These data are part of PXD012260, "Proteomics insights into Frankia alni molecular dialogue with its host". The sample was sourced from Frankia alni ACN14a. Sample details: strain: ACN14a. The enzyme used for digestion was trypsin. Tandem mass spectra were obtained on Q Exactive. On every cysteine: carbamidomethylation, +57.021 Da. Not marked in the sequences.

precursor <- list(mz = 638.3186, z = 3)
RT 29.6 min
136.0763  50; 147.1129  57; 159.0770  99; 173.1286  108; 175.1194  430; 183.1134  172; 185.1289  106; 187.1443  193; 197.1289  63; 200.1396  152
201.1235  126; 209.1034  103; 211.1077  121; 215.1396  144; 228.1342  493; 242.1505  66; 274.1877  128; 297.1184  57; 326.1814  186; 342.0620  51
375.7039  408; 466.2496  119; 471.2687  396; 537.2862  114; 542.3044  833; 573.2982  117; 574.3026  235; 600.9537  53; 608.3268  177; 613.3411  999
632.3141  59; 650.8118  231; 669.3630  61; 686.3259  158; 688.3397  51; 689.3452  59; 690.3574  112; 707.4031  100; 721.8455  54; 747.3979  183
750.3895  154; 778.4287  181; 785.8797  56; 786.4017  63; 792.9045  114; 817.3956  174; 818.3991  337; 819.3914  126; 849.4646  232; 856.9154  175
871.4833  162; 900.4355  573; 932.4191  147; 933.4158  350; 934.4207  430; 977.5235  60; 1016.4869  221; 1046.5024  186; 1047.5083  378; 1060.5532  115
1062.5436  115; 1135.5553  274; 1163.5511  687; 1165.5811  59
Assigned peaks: a2 173.13, y1 175.12, b2-H2O 183.11, internal-NL-CO 200.14, b2 201.12, internal-HA 209.10, internal-NL 228.13, y3-NH3 326.18, y8^2+ 375.70, y5 471.27, y6 542.30, y7 613.34, parent-H2O^3+ 632.31, b11^2+ 650.81, y13^2+ 669.36, b12^2+ 686.33, b13^2+ 721.85, b15^2+ 785.88, y16^2+ 856.92, y17^2+ 900.44, b9 1016.49, a10 1135.56, b10 1163.55
Peptide call: ISEMDRNLGFHAAGAPAR (confidence 0.99)
Modifications: none
Precursor error: -1.8 ppm
Species: Frankia alni
Precursor neutral mass: 1911.934 Da